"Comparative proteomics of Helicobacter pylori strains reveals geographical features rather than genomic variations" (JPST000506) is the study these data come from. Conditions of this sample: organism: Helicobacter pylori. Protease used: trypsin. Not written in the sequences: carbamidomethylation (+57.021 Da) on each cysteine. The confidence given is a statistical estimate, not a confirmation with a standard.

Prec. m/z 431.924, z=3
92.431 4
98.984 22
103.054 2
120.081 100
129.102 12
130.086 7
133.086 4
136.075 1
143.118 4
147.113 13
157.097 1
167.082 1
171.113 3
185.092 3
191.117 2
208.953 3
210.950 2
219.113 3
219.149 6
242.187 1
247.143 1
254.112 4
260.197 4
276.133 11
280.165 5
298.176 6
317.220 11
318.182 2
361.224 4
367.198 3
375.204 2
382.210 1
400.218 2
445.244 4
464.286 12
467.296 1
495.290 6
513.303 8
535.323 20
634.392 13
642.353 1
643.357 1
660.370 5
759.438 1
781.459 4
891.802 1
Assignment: KSPSIFVAFGLK [confident]
Molecular formula: C63H100N14O15 | Calculated monoisotopic mass: 1292.7493 Da | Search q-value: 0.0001 | Protein match: Isoleucine--tRNA ligase (ileS, P56456) | Residues: 207-218 | Neutral mass: 1292.750 Da | Stretches of unproven order: K1-P3
Fragment annotation:
92.431 4 ?
98.984 22 ?
103.054 2 ?
120.081 100 immonium F
129.102 12 y1-H2O
130.086 7 y1-NH3
133.086 4 ?
136.075 1 ?
143.118 4 internal VA-CO
147.113 13 y1
157.097 1 b3^2
167.082 1 internal SP-H2O
171.113 3 internal VA
185.092 3 internal SP
191.117 2 internal AF-CO
208.953 3 ?
210.950 2 ?
219.113 3 internal AF
219.149 6 internal FV-CO
242.187 1 y2-H2O
247.143 1 internal FV
254.112 4 ?
260.197 4 y2
276.133 11 internal AFG
280.165 5 internal PSI-H2O
298.176 6 internal PSI
317.220 11 y3
318.182 2 internal FVA
361.224 4 ?
367.198 3 ?
375.204 2 internal VAFG
382.210 1 b4-H2O
400.218 2 b4
445.244 4 internal PSIF
464.286 12 y4
467.296 1 ?
495.290 6 b5-H2O
513.303 8 b5
535.323 20 y5
634.392 13 y6
642.353 1 ?
643.357 1 ?
660.370 5 b6
759.438 1 b7
781.459 4 y7
891.802 1 ?